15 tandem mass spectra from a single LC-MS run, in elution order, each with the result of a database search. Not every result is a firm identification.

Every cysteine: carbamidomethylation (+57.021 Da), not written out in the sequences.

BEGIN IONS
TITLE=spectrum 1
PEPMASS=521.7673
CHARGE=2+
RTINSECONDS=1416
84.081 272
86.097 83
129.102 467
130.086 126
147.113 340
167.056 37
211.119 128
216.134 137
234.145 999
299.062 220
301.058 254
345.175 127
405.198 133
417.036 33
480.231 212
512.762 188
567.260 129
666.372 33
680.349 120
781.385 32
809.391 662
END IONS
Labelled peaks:
147.113 y1+
234.145 y2+
480.231 b4+
567.260 b5+
680.349 b6+
809.391 b7+
405.198 b7++
129.102 y1-H2O+
130.086 y1-NH3+
216.134 y2-H2O+
345.175 y3-H2O+
211.119 b2-NH3+
512.762 prec-H2O++
84.081 K-NH3 immonium
86.097 L/I immonium
Candidate: ARHDSIESK (prob. 99%)

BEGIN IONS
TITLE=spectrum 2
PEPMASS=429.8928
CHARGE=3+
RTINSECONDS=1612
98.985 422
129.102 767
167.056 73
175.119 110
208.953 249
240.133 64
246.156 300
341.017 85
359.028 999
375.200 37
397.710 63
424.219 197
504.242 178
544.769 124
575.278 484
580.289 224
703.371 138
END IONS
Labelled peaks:
175.119 y1+
246.156 y2+
375.200 y3+
504.242 y4+
575.278 y5+
703.371 y6+
544.769 y10++
580.289 y11++
424.219 prec-NH3+++
Candidate: KADAAQKAEEAR (prob. 99%)

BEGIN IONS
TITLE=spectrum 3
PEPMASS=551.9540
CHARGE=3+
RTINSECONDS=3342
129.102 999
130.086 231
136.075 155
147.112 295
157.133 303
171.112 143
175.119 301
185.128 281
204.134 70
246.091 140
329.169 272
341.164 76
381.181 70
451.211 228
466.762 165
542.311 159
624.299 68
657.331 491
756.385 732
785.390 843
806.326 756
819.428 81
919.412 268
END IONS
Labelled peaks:
147.112 y1+
756.385 y7+
657.331 b6+
329.169 b6++
785.390 b7+
129.102 y1-H2O+
130.086 y1-NH3+
157.133 internal IA-CO
185.128 internal IA
Candidate: RLTGNDQIAQMHAAK (prob. 90%)

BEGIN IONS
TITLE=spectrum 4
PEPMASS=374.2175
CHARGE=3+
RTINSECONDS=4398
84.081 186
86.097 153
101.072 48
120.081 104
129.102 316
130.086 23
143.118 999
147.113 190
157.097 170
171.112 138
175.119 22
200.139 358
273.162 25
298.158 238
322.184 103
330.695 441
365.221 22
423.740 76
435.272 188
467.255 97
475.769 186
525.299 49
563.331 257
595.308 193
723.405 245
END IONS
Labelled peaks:
147.113 y1+
365.221 y3+
595.308 y5+
298.158 y5++
723.405 y6+
475.769 y8++
525.299 y9++
171.112 b2+
129.102 y1-H2O+
130.086 y1-NH3+
467.255 y8-NH3++
143.118 a2+
84.081 K-NH3 immonium
86.097 L/I immonium
120.081 F immonium
Candidate: AVNIKTEAFK (prob. 99%)

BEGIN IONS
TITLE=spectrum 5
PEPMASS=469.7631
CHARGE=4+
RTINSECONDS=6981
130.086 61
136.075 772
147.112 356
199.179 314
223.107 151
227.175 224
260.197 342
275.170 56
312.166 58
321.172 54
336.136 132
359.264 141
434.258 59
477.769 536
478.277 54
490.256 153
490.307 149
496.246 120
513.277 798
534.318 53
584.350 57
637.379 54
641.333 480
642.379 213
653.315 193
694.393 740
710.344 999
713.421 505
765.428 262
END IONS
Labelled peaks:
147.112 y1+
275.170 y3+
490.256 y5+
653.315 y6+
710.344 y7+
584.350 b5+
434.258 b8++
477.769 b9++
534.318 b10++
130.086 y1-NH3+
136.075 Y immonium
Candidate: KRADIPSVSLVGYTNAGK (prob. 99%)

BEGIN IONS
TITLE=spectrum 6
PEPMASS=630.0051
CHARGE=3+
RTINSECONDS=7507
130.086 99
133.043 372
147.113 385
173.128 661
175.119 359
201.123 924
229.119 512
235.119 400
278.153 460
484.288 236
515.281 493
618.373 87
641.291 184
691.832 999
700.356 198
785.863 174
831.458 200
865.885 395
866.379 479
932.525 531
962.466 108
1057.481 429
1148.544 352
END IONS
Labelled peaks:
147.113 y1+
278.153 y2+
618.373 y5+
932.525 y8+
229.119 b2+
130.086 y1-NH3+
201.123 a2+
Candidate: VESHFDKITNVQVIMK (prob. 90%)

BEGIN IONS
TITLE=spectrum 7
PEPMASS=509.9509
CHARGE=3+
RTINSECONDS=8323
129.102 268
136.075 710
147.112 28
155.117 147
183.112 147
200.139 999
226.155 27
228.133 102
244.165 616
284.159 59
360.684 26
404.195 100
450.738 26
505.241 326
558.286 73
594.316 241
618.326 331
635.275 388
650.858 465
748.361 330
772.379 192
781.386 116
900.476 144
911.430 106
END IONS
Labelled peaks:
147.112 y1+
244.165 y2+
558.286 y5+
772.379 y7+
900.476 y8+
450.738 y8++
594.316 y11++
650.858 y12++
228.133 b2+
129.102 y1-H2O+
226.155 y2-H2O+
200.139 a2+
Candidate: NILSTVKDVAENPK (prob. 99%)

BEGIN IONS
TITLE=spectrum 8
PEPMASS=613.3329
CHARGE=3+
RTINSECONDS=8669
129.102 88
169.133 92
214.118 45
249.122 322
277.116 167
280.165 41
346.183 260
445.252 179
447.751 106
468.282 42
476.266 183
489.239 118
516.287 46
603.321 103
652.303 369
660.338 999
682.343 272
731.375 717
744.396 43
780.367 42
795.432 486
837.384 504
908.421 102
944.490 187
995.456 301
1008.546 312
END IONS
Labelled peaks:
346.183 y4+
445.252 y5+
516.287 y6+
603.321 y7+
660.338 y8+
731.375 y9+
944.490 y12+
682.343 b9+
795.432 b10+
1008.546 b13+
214.118 internal VGG
Candidate: TPIGGGAGAIVGGVAGSAVGGGR (prob. 90%)

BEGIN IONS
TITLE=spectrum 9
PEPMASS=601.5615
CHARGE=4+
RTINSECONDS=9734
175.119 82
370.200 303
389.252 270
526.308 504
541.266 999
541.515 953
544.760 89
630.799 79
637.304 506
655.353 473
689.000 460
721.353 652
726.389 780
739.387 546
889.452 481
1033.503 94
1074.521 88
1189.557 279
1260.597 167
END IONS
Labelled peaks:
175.119 y1+
389.252 y3+
526.308 y4+
655.353 y5+
726.389 y6+
889.452 y7+
1074.521 y10+
1189.557 y11+
1260.597 y12+
630.799 y12++
689.000 y18+++
721.353 y19+++
541.266 y19++++
739.387 internal PPFLFH
541.515 y19++++ isotope
Candidate: KLPPFLFHYADGGAYAEHTLR (prob. 99%)

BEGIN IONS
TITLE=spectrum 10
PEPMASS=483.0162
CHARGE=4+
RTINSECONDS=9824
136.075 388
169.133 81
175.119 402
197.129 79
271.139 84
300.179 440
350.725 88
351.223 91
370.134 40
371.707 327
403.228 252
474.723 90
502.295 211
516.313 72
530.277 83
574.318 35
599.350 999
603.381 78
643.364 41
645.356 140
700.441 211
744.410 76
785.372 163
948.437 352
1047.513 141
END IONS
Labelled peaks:
175.119 y1+
403.228 y3+
502.295 y4+
599.350 y5+
300.179 y5++
785.372 b8+
948.437 b9+
474.723 b9++
1047.513 b10+
169.133 internal VP-CO
197.129 internal VP
271.139 internal AQA
136.075 Y immonium
Candidate: DAEKAQAAYVLAVPVIDR (prob. 90%)
Further peaks fit a co-eluting peptide: MREILTPPIVFK, 3+, precursor 481.95. Ions: b4+ 530.277, y5+ 603.381, y6+ 700.441, b6+ 744.410

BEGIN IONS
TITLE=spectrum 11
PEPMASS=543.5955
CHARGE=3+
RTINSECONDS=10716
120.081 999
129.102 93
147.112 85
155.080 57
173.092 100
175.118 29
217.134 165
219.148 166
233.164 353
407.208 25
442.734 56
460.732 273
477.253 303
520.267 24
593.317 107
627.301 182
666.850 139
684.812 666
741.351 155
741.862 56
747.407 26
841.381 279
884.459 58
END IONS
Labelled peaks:
175.118 y1+
407.208 y3+
460.732 y7++
627.301 y10++
684.812 y11++
741.351 y12++
233.164 a2+
120.081 F immonium
Candidate: FLDAFDLREDMTR (prob. 75%); else FIDAFDLREDMTR (prob. 25%)
I/L variants: identical fragment masses.

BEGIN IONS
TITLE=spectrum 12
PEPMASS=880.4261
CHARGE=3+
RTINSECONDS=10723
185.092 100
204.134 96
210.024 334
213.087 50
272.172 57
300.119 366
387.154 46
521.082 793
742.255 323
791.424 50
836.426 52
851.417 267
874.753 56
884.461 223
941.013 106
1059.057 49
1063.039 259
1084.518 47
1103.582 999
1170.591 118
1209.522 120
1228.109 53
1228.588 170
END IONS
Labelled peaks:
204.134 y2+
836.426 y8+
1103.582 y11+
791.424 y15++
884.461 y16++
941.013 y17++
1063.039 y19++
1170.591 y21++
1228.109 y22++
851.417 y23+++
185.092 b2+
300.119 b3+
387.154 b4+
742.255 b7-NH3+
874.753 prec-NH3+++
213.087 internal PD
Candidate: SPDSQDEIWLVEHPAVFTQGQAGK (prob. 90%)

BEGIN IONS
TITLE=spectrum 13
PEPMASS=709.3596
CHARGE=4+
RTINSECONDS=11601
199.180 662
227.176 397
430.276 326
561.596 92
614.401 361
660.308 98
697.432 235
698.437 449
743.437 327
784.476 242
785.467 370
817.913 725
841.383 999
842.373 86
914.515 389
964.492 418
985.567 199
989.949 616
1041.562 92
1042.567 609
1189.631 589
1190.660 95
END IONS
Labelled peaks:
430.276 y4+
614.401 y6+
743.437 y7+
985.567 y9+
841.383 b15++
989.949 b18++
660.308 b18+++
Candidate: (-17.03)-QAGQREDRYTHALGDPAEIEAILAAR (prob. 60%)

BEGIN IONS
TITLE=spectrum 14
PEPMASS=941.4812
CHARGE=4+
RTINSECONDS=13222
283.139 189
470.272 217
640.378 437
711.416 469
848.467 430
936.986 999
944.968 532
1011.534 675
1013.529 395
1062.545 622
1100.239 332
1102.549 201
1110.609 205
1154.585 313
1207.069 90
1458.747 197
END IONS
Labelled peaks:
470.272 y4+
640.378 y6+
711.416 y7+
848.467 y8+
1011.534 y9+
1110.609 y10+
1458.747 y13+
936.986 y17++
Candidate: SGSAYLFLANHRDIVMDPAFVNYAVYHAGLPTPR (prob. 50%); else SGSAYLFIANHRDIVMDPAFVNYAVYHAGLPTPR (prob. 10%)
I/L variants: identical fragment masses.

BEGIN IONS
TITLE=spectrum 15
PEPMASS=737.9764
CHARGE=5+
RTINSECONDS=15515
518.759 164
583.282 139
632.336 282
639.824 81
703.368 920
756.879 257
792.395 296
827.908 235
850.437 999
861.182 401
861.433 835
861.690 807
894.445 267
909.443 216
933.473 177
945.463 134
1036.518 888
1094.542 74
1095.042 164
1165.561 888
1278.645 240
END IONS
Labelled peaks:
632.336 y5+
703.368 y6+
850.437 y7+
1036.518 y8+
518.759 y8++
1165.561 y9+
583.282 y9++
1278.645 y10+
639.824 y10++
756.879 y12++
792.395 y13++
827.908 y14++
909.443 y15++
1094.542 y19++
1095.042 y19++ isotope
Candidate: LMTTEQGKPLAEAKGEIAYAASFIEWFAEEAKR (prob. 90%)

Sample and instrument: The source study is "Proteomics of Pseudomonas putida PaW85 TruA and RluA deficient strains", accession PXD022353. Sample from Pseudomonas putida KT2440. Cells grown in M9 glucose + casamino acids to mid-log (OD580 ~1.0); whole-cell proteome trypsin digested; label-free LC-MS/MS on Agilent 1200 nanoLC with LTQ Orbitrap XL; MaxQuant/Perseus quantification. Recorded for this sample: strain: PaW85 (KT2440 isogenic); material: whole cells; genotype: wild type; medium: M9 glucose + casamino acids; time: mid-log phase. The protease used was trypsin. Measured on LTQ Orbitrap XL.